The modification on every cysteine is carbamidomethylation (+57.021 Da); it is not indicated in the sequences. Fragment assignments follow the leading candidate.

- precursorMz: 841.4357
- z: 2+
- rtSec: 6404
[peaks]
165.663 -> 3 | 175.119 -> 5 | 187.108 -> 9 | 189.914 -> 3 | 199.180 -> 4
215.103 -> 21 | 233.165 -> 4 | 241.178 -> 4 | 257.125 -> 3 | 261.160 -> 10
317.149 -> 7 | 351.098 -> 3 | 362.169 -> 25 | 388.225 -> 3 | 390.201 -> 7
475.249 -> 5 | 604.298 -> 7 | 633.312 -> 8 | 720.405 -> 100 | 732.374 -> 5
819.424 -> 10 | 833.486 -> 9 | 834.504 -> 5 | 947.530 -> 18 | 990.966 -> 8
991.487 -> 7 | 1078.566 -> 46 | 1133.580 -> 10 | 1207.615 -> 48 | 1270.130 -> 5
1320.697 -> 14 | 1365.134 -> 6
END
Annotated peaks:
175.119  y1
720.405  y6
833.486  y7
947.530  y8
1078.566  y9
1207.615  y10
1320.697  y11
215.103  b2
362.169  b3
475.249  b4
604.298  b5
187.108  a2
233.165  int(FL-CO)
261.160  int(FL)
390.201  int(FLE)
Candidate: DVFLEMNIPYSVVR
Estimated probability: 99%
Formula: C77H120N18O22S | Explained intensity: 77% | Backbone bonds with an ion: 8 of 13 | Source protein: Complement C5 (C5, P01031) | Neutral mass: 1680.857 Da

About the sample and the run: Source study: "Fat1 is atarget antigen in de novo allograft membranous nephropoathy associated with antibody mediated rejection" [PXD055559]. This sample is of Homo sapiens origin. Experimental condition: material: kidney allograft glomeruli (laser-microdissected, FFPE). enzyme=trypsin. For these measurements the instrument was Q Exactive.